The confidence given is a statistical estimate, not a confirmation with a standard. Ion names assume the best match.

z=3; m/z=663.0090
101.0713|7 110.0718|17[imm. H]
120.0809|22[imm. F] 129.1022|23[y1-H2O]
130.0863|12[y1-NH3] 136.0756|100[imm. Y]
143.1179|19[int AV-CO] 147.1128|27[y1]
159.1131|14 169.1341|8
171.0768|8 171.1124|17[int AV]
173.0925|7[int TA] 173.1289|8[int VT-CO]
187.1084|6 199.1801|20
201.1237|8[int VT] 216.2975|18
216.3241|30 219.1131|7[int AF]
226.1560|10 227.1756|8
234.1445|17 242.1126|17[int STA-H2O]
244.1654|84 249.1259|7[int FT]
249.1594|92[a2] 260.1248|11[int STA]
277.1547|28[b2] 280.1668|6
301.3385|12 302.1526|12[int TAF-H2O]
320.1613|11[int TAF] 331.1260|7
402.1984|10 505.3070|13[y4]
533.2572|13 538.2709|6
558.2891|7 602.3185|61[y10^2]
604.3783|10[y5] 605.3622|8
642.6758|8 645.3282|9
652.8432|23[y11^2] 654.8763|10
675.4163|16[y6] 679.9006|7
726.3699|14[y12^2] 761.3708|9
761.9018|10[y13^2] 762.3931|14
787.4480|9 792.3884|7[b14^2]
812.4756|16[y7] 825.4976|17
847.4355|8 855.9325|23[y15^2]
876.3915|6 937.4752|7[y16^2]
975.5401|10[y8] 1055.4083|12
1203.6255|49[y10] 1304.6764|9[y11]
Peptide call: IYSTAFTPMYHAVTTRK
Match confidence: 99%
Alternative assignments: none close
Formula: C91H139N23O25S
Explained intensity: 63%
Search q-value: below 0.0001
Order not shown by the fragments: S3-T4, P8-M9, T15-R16

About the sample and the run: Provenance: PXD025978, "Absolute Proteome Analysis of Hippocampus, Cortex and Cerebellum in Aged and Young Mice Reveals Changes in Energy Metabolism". Sampled organism(s): Mus musculus. The sample: strain: C57BL/10J; extract: SDS lysate, MED FASP LysC and trypsin digest. The digest was prepared with trypsin. Run on Q Exactive HF, fragmented with HCD.